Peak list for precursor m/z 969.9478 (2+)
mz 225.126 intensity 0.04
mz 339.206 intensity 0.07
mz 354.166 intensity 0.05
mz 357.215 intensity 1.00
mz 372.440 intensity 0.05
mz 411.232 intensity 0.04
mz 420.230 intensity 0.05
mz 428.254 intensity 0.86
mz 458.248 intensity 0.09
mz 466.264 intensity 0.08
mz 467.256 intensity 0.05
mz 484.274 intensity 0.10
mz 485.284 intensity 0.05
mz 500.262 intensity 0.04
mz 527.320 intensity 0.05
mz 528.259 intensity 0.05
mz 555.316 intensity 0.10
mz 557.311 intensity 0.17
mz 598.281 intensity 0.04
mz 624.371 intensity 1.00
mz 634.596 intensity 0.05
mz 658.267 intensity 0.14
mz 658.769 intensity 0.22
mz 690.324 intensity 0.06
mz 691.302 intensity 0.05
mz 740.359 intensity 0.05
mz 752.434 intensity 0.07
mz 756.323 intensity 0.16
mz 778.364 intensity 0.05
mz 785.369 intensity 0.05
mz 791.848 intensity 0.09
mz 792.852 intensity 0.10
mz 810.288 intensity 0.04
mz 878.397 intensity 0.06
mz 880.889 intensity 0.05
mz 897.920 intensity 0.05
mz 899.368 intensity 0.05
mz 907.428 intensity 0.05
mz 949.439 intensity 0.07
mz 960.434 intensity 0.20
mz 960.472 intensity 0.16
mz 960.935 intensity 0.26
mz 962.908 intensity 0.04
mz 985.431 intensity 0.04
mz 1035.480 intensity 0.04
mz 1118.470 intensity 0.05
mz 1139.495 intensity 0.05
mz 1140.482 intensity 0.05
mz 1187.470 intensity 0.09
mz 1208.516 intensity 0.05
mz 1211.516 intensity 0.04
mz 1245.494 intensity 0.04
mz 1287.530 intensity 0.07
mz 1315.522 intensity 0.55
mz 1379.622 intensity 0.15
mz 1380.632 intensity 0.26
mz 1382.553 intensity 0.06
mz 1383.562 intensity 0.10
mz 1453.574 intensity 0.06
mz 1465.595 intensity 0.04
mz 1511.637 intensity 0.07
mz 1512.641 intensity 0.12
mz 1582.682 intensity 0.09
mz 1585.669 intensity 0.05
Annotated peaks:
357.215	y3
428.254	y4
527.320	y5
624.371	y6
752.434	y8
528.259	b4
949.439	b7
1187.470	b9
1315.522	b11
658.267	b11^2
1511.637	b13
756.323	b13^2
1582.682	b14
791.848	b14^2
339.206	y3-18
411.232	y4-17
500.262	a4
1287.530	a11
960.935	precursor-18^2
658.769	b11^2+i
1512.641	b13+i
Call: WQNVHFHC(triox)SGAPVAPLQ
Estimated confidence: about even

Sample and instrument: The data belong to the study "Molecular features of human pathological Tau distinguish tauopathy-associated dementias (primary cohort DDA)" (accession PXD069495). Species: Homo sapiens. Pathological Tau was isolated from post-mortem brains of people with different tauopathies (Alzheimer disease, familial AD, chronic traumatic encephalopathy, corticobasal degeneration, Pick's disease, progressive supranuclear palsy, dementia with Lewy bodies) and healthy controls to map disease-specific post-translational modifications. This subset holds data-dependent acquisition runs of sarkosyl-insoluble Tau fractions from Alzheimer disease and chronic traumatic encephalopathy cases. Experimental condition: material: cerebral cortex; clinical group: chronic traumatic encephalopathy; extract: sarkosyl-insoluble fraction. The peptides come from proteins digested with trypsin. Spectra from timsTOF Pro.